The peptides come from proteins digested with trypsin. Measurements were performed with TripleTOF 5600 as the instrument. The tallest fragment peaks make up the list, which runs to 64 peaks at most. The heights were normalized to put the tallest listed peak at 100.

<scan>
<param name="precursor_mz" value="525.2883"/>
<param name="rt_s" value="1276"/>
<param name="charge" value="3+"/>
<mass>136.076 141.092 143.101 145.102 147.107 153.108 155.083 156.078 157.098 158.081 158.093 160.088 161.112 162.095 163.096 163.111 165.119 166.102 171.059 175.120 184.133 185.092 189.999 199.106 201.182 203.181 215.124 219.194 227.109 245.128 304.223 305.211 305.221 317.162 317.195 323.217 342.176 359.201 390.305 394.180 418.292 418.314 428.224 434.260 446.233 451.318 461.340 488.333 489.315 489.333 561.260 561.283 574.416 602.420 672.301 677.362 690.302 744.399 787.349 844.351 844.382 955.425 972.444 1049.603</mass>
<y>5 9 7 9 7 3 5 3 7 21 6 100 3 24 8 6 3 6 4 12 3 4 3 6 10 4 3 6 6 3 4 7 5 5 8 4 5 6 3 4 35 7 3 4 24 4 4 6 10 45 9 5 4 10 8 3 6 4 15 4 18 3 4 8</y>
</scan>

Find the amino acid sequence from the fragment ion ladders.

Converting the precursor at m/z 525.2883 (3+) to neutral mass gives 1572.843 Da.

Take water plus a proton (19.018) as the start and read the y series from the C-terminus:
y1 175.120: +156.102 = R
y3 359.201: +184.081 = tentatively P + S, order unknown
y4 446.233: +87.032 = S
y5 561.260: +115.027 = D
y6 690.302: +129.042 = E
y7 787.349: +97.047 = P
y8 844.382: +57.033 = G
y9 972.444: +128.062 = Q
Difference between MH+ and the last y ion: 601.41 = residues not identified by this step

b series (read from the N-terminus; start 1.007, a proton):
b1 418.292: +417.285 = L/I with the terminal +304.21
b2 489.333: +71.041 = A
b3 602.420: +113.087 = L/I

These singly charged ions give only part of the sequence: (+304.21)-LALQGPEDS(184.081 Da)R. L is written for L/I.

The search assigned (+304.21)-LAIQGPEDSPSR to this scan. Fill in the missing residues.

The gap of 184.081 is PS, calculated 184.085.
Total: 1572.841 Da calculated, 1572.843 Da from the precursor.

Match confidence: 0.99
Explained peaks: 158.093 [y(1)-NH3], 175.120 [y(1)], 245.128 [y(2)-NH3], 305.211 [cleaved tag], 342.176 [y(3)-NH3], 359.201 [y(3)], 390.305 [a(1)], 394.180 [y(7)²⁺], 418.292 [b(1)], 428.224 [y(4)-H2O], 446.233 [y(4)], 461.340 [a(2)], 489.333 [b(2)], 561.260 [y(5)], 574.416 [a(3)], 602.420 [b(3)], 672.301 [y(6)-H2O], 690.302 [y(6)], 787.349 [y(7)], 844.382 [y(8)], 955.425 [y(9)-NH3], 972.444 [y(9)]